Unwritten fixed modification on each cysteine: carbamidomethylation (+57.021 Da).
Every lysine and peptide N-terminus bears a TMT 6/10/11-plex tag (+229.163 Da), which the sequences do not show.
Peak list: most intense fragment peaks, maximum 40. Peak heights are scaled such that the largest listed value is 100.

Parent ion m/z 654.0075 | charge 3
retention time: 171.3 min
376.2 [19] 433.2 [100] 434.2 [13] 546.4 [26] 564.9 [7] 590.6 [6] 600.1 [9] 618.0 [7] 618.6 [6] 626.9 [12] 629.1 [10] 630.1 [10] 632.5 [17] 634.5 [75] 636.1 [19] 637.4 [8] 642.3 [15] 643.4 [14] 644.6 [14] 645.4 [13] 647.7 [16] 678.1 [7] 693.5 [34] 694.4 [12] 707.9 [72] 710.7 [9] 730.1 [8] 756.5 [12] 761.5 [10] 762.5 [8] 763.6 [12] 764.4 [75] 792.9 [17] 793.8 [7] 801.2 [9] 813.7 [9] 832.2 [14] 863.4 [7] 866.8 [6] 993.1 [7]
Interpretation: EM(ox)LAAACQM(ox)FLGK, 99%
Elemental formula: C79[13C]8H144N18[15N]2O24S3
Matched intensity: 66%
Order not shown by the fragments: M2-A4, C7-M9
Interpreted peaks:
- y1 +K, 376.2
- y2 +G, 433.2
- y3 +L, 546.4
- y4 +F, 693.5
- y7++ +CQM(ox), 564.9
- y8++ +A, 600.1
- y9++ +A, 636.1
- y12++ +M(ox)LA, 801.2
- b5, 761.5
- b6 +A, 832.2
- b9++ +CQM(ox), 634.5
- b10++ +F, 707.9
- b11++ +L, 764.4
- y2 isotope, 434.2
- y4 isotope, 694.4

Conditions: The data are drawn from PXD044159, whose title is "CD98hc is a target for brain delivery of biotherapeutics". Source organism: Homo sapiens. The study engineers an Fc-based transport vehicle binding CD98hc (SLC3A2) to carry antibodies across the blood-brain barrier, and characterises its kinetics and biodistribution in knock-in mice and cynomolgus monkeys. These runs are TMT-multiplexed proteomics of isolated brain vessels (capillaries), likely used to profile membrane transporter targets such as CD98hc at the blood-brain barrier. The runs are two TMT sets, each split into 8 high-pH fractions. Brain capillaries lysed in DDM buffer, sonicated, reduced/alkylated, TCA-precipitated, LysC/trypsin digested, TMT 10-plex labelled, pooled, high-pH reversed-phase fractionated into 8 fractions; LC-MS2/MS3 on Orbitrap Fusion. Peptides were produced with trypsin as the protease. MS2 spectra: CID, acquired on Orbitrap Fusion. The fragment scans are low resolution (about ±0.5 m/z).